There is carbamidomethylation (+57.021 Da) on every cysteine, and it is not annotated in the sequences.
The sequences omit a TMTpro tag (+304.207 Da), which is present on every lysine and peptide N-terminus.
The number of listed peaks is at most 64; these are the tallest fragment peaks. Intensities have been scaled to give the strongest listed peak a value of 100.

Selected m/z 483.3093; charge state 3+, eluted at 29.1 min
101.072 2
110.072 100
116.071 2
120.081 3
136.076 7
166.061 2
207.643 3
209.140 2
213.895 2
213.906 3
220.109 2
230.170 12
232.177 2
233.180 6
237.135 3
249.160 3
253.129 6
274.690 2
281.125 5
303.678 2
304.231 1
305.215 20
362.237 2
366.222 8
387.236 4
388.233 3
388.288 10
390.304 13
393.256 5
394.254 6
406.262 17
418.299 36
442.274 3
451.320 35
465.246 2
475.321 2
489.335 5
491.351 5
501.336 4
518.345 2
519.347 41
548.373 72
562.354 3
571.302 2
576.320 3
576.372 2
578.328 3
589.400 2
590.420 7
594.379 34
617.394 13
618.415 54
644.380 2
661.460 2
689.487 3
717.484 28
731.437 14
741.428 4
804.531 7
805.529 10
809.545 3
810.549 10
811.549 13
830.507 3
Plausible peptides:
1) TLVVHE[Methyl]K | probable
Elemental formula: C54[13C]14H116N12[15N]4O17; Monoisotopic mass: 1446.9055 Da; Error: +0.4 ppm; Share of listed intensity explained: 57%; Protein match: Superoxide dismutase [Cu-Zn] (SOD1, P00441); Residues: 117-123; Observed mass: 1446.906 Da
Peak identities: [(451.320, "y1 +K"), (594.379, "y2 +E[Methyl]"), (731.437, "y3 +H"), (366.222, "y3^2"), (830.507, "y4 +V"), (406.262, "b1 +T"), (519.347, "b2 +L"), (618.415, "b3 +V"), (717.484, "b4 +V"), (576.372, "y2-H2O"), (501.336, "b2-H2O"), (491.351, "a2"), (590.420, "a3"), (689.487, "a4"), (209.140, "internal-VH-CO"), (237.135, "internal-VH"), (253.129, "internal-HE[Methyl]-CO"), (281.125, "internal-HE[Methyl]"), (110.072, "immonium H"), (305.215, "whole tag")]

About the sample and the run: The sample was obtained from Homo sapiens. Sample conditions: material: cells; health: childhood B cell precursor acute lymphoblastic leukemia; extract: soluble protein after heat treatment; fraction: 56. The peptides come from proteins digested with trypsin. For these measurements the instrument was Q Exactive HF and fragmentation was done by HCD.